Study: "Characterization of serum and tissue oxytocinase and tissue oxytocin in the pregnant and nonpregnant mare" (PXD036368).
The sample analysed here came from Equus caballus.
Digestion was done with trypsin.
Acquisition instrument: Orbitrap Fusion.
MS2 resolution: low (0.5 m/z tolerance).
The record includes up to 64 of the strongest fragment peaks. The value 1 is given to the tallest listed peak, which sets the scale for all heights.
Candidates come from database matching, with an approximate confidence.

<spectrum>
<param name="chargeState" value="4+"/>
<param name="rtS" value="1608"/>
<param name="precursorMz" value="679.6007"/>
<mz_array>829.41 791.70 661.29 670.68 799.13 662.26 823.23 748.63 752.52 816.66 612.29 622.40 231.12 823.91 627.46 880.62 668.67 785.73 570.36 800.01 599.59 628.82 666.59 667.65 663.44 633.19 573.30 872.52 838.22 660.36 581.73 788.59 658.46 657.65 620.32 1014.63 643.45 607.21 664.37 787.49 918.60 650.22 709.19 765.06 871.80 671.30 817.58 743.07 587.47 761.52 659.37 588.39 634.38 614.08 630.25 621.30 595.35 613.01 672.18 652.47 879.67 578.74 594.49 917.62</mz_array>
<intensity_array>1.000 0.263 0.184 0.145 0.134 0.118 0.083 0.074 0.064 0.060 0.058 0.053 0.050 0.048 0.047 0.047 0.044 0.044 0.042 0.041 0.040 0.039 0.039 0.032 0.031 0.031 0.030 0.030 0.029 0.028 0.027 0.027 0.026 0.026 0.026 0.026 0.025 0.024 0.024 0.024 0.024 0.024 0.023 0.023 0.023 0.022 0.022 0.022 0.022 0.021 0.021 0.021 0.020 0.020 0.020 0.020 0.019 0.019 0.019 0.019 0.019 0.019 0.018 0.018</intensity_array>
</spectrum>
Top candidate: TELENKLQQQSTQAAQELAAEKEK 0.99
Modified residues: none
Elemental formula: C113H191N33O44
Theoretical neutral mass: 2714.3723 Da
Backbone bonds with an ion: 6 of 23
Observed mass: 2714.374 Da
Residues the ladder does not order: T1-E2, L3-Q8, S11-Q13, A14-E17, L18-K24
Matched peaks:
231.12: b2
752.52: y14++
765.06: b13++
788.59: y7
791.70: y21+++ or b14-H2O++
816.66: y15++
823.23: y22-H2O+++
829.41: y22+++
880.62: y16++